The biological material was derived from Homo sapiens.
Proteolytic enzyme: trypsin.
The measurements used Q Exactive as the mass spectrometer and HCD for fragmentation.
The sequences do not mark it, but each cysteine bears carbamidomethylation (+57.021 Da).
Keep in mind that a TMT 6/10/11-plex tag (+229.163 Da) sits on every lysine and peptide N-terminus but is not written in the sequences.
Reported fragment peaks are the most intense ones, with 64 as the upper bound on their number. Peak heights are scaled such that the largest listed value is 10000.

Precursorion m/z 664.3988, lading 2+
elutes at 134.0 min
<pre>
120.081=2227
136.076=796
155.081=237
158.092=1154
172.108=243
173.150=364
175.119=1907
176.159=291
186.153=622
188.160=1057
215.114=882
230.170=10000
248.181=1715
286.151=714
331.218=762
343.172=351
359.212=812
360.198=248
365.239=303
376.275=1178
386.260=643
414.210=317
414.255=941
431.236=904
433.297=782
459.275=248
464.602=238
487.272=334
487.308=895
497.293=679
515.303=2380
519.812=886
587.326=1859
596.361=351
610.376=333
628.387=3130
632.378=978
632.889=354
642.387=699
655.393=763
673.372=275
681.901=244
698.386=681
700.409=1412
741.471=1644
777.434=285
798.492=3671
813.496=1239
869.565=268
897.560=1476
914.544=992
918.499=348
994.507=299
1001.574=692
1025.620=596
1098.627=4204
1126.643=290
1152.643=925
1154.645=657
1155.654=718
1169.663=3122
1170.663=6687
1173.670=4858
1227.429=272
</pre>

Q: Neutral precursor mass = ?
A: 1326.783 Da = 2 × (m/z − 1.00728).

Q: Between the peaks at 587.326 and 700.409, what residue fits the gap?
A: Here the gap is 113.083, a match for leucine or isoleucine (L/I) with its residue mass of 113.084.

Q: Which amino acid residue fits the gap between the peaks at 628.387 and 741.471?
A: Delta = 113.084; match: leucine or isoleucine (L/I) (residue mass 113.084).

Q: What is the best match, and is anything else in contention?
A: PSTIIGVAGAGR
ID confidence: 99%

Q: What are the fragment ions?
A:
158.09: y1-NH3
175.12: y1
215.11: y2-NH3
230.17: whole tag
286.15: y3-NH3
343.17: y4-NH3
360.20: y4
386.26: a2
414.21: y5-NH3
414.26: b2
431.24: y5
487.31: a3
497.29: b3-H2O
515.30: b3
587.33: y7
610.38: b4-H2O
628.39: b4
655.39: precursor-H2O²⁺
700.41: y8
741.47: b5
798.49: b6
813.50: y9
869.57: a7
897.56: b7
914.54: y10
1001.57: y11
1025.62: b9

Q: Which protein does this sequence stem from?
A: NAD-dependent malic enzyme, mitochondrial (ME2, P23368), residues 386 to 397.

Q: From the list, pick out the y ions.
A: y1, y4, y5, y7, y8, y9, y10 and y11.